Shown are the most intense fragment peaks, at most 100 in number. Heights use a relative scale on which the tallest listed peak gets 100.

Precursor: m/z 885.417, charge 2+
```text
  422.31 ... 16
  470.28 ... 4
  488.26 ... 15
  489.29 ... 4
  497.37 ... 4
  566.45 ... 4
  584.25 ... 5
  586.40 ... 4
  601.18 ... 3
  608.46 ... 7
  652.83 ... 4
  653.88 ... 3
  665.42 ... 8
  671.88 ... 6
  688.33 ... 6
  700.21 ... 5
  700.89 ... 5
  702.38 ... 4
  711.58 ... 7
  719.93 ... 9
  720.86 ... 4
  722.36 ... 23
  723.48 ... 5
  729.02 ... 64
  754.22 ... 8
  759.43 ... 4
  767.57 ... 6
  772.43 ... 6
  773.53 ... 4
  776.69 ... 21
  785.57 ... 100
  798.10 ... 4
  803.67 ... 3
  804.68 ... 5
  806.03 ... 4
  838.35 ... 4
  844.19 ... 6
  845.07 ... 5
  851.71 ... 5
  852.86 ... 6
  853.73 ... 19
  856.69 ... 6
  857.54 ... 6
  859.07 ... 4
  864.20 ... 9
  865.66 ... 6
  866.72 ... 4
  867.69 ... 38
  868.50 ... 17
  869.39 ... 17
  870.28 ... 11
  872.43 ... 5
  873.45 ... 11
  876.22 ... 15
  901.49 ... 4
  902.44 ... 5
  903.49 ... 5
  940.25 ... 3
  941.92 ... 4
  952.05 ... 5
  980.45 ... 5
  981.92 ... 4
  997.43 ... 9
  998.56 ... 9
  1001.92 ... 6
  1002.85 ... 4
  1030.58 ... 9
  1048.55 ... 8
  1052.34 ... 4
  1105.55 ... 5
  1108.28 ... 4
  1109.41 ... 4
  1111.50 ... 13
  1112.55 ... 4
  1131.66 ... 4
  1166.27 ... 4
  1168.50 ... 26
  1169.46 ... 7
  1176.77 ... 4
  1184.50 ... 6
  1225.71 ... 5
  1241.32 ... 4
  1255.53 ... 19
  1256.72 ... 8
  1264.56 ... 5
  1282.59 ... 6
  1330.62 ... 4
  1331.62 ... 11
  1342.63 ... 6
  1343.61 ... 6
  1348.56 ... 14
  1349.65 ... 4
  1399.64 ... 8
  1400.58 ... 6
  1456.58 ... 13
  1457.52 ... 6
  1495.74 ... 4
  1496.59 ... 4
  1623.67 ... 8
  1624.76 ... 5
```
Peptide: SIIGGSSGNQM[Oxidation]GGWFQK (0.99)
Formula: C76H116N22O25S | Calculated mass: 1768.8203 Da | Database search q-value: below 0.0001 | Measured neutral mass: 1768.819 Da | Stretches of unproven order: S1-I2, G13-W14
Ion assignments: 785.57: y15^2+ | 729.02: y14^2+ | 1168.50: y10 | 722.36: y6 | 1255.53: y11 | 869.39: y7 | 422.31: y3 | 876.22: precursor-18^2+ | 1348.56: b14 | 1111.50: y9 | 1456.58: y14 | 873.45: a10 | 1331.62: b14-17 | 870.28: y7 iso1 | 1030.58: b11-18 | 719.93: y14-18^2+ | 997.43: y8 | 1256.72: y11 iso1 | 1048.55: b11 | 1399.64: y13 | 665.42: y5 | 1623.67: b16 | 1169.46: y10 iso1 | 1342.63: y12 | 1457.52: y14 iso1 | 1400.58: y13 iso1 | 1343.61: y12 iso1 | 1105.55: b12 | 723.48: y6 iso1 | 980.45: y8-17 | 1624.76: b16 iso1 | 584.25: b7-18 | 1496.59: b15 iso1 | 1112.55: y9 iso1 | 1330.62: b14-18 | 1495.74: b15 | 1349.65: b14 iso1 | 901.49: b10

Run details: Species listed for the study: Bathymodiolus thermophilus and Bathymodiolus azoricus. Experimental condition: material: gill tissue. Cleaved with trypsin. Low-resolution MS/MS; allow 0.5 m/z on fragment masses.